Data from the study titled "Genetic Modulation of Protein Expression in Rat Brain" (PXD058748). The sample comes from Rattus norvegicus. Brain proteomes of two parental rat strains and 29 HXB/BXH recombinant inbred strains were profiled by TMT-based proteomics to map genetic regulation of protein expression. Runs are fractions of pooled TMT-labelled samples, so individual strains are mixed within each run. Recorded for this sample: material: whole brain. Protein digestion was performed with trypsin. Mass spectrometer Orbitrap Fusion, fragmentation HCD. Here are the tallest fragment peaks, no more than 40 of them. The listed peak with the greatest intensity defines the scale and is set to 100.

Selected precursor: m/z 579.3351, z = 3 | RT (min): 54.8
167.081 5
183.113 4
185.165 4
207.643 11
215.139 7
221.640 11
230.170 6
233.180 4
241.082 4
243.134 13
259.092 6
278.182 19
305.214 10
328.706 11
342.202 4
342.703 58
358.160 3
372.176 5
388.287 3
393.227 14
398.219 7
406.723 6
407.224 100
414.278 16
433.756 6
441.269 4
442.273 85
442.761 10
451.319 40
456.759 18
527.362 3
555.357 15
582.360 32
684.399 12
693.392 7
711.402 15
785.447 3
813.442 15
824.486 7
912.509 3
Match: [+304.2071]-HLEEVLEMK[+304.2071] (prob. 99%)
Molecular formula: C65[13C]14H132N14[15N]4O22S; Intensity explained: 85%; Protein match: ELKS/Rab6-interacting/CAST family member 1 (Erc1, Q811U3); Protein positions: 851-859; Measured neutral mass: 1734.983 Da
Identified fragments: 451.319 y1; 582.360 y2; 711.402 y3; 824.486 y4; 442.273 b1; 221.640 b1^2+; 555.357 b2; 278.182 b2^2+; 684.399 b3; 342.703 b3^2+; 813.442 b4; 407.224 b4^2+; 912.509 b5; 456.759 b5^2+; 693.392 y3-H2O; 398.219 b4-H2O^2+; 414.278 a1; 527.362 a2; 785.447 a4; 215.139 int(LE-CO); 241.082 int(EE-H2O); 243.134 int(LE); 259.092 int(EE); 342.202 int(EVL); 358.160 int(EEV); 372.176 int(LEE); 305.214 cleaved tag